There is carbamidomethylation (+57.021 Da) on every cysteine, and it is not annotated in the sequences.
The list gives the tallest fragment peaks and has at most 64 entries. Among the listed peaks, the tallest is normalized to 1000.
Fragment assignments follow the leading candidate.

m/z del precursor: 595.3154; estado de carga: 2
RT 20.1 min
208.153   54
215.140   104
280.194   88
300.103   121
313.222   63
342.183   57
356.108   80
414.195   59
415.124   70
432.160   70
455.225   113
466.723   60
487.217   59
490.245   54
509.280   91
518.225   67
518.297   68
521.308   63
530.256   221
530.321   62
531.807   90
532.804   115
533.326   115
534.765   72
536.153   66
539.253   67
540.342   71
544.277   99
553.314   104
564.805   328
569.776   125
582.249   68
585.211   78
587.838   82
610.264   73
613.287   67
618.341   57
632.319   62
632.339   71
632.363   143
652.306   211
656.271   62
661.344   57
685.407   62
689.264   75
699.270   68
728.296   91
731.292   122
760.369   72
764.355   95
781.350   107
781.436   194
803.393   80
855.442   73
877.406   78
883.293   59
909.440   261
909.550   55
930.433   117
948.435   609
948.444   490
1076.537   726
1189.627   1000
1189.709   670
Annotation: {"y5": 632.32, "y7": 877.41, "y8": 948.44, "y9": 1076.54, "b3": 313.22, "b8": 930.43, "y9-NH3(2+)": 530.26, "p": 1189.63}
Interpretation: IKANMDEQLK
Estimated probability: 0.99
Formula: C50H88N14O17S
Calculated mass: 1188.6173 Da
Mass error: -0.8 ppm
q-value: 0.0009
Protein: Phosphomethylpyrimidine synthase (thiC, B8GX84)
Residues: 423-432
Protein's organism: Caulobacter vibrioides

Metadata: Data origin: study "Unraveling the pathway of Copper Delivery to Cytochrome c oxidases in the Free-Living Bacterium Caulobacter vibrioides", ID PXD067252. The sample was sourced from Caulobacter vibrioides NA1000. The peptides come from proteins digested with trypsin. Note that the instrument was timsTOF Pro.